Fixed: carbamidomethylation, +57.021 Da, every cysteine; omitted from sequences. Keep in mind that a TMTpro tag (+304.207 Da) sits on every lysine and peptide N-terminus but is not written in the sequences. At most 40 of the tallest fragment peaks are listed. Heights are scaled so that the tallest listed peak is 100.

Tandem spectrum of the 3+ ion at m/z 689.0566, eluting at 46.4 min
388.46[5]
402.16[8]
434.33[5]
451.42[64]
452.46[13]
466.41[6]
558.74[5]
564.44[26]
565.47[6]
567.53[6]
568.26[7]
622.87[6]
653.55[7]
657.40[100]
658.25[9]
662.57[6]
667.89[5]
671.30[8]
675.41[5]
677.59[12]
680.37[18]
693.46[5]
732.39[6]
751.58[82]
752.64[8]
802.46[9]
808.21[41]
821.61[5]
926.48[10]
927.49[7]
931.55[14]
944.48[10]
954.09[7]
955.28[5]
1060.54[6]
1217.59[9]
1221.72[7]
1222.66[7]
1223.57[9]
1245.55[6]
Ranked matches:
1. VQAQAEQGQQELK	0.99
Formula: C76[13C]14H151N21[15N]4O29
Calculated mass: 2064.1461 Da
Explained intensity: 50%
Bonds covered: 7 of 12
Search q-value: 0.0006
Protein's organism: Homo sapiens
Matched peaks: 434.33 (y1-NH3); 451.42 (y1); 452.46 (y1 isotope); 564.44 (y2); 565.47 (y2 isotope); 622.87 (b9²⁺); 667.89 (y9²⁺); 675.41 (y3-H2O); 693.46 (y3); 751.58 (b11²⁺); 802.46 (b5); 808.21 (b12²⁺); 821.61 (y4); 931.55 (b6)

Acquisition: This one is from Homo sapiens. The sample: material: cultured cells; health: pancreatic ductal adenocarcinoma (KRAS mutant); extract: total peptides (global proteome); multiplexed conditions: SCH772984 1 uM vs vehicle (DMSO), 1 h and 24 h; fraction: 15. Proteins were proteolysed with trypsin. Measured on Orbitrap Fusion Lumos (CID). MS2 resolution: low (0.5 m/z tolerance).